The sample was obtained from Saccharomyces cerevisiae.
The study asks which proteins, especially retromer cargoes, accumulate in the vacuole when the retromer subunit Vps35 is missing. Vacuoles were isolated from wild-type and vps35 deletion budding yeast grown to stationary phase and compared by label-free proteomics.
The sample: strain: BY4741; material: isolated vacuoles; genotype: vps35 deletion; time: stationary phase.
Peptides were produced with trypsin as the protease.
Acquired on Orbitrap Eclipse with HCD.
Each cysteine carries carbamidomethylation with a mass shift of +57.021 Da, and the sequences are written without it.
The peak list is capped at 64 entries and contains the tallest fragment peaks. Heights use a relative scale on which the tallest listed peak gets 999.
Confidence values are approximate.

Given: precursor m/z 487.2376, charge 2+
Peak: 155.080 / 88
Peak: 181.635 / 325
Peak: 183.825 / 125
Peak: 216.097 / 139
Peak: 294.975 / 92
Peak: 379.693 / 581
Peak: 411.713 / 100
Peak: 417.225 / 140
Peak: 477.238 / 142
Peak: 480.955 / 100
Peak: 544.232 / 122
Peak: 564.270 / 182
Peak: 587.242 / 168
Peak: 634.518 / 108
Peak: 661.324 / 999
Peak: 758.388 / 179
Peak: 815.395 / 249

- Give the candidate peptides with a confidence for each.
  SAGPPSTSNR
P(correct): 99%

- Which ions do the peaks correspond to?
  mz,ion
155.080,int(GP)
216.097,b3
379.693,y7^2+
477.238,y4
564.270,y5
661.324,y6
758.388,y7
815.395,y8

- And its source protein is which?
  Cruciform DNA-recognizing protein 1 (CRP1, P38845), residues 119 to 128.

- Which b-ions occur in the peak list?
  b3.

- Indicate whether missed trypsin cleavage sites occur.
  It has none.

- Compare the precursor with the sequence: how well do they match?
  Since the calculated m/z is 487.2385, the error works out to -1.9 ppm.